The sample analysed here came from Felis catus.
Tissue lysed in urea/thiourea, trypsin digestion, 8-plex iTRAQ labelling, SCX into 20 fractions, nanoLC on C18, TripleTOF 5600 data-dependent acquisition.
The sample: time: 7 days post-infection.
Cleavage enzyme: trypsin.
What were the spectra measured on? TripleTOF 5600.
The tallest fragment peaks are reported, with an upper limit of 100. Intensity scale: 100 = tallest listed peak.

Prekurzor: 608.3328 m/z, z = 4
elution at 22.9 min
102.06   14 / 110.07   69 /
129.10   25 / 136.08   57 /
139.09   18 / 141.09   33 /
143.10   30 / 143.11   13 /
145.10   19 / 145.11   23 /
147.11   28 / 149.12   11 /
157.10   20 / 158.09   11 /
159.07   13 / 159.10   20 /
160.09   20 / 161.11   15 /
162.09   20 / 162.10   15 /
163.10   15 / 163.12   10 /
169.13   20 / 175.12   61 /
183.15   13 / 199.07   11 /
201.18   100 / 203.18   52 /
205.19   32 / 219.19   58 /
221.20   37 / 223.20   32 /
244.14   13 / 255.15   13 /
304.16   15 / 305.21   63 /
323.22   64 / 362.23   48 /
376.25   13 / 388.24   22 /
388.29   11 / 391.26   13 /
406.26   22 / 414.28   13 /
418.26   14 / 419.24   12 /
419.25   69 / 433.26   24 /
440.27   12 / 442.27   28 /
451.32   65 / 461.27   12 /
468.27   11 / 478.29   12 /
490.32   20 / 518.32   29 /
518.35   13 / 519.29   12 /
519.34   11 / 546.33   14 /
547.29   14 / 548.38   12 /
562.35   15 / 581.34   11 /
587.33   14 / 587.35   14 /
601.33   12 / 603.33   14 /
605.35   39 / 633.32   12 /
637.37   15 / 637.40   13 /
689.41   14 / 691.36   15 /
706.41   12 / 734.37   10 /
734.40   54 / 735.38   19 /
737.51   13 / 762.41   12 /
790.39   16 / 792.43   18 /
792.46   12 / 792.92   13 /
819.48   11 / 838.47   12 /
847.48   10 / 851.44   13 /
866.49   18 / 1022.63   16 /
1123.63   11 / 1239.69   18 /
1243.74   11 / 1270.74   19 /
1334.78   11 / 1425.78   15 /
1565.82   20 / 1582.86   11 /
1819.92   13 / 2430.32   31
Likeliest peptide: [iTRAQ8plex]-GGVSEISAADK[iTRAQ8plex]AEEFRR
P(correct): 0.99
Other contenders: none
Formula: C90[13C]14H172N30[15N]2O34
Error: -4.2 ppm
Bond coverage: 10 of 16
Taxon: Felis catus
Order not fixed by the main ion series: S7-A8, A9-D10, K11-E14, F15-R16
Fragment matches: y_1+ +R 175.12, y_3+ +FR 478.29, y_7+ 1239.69, y_9+ +AD 1425.78, y_11++ +SA 792.43, b_1+ +[iTRAQ8plex]-G 362.23, b_2+ +G 419.25, b_3+ +V 518.32, b_4+ +S 605.35, b_5+ +E 734.40, b_6+ +I 847.48, y_1-NH3+ 158.09, y_3-NH3+ 461.27, y_6-NH3+ 790.39, y_11-H2O+ 1565.82, b_4-H2O+ 587.35, a_2+ 391.26, a_5+ 706.41, p+ 2430.32, imm. E 102.06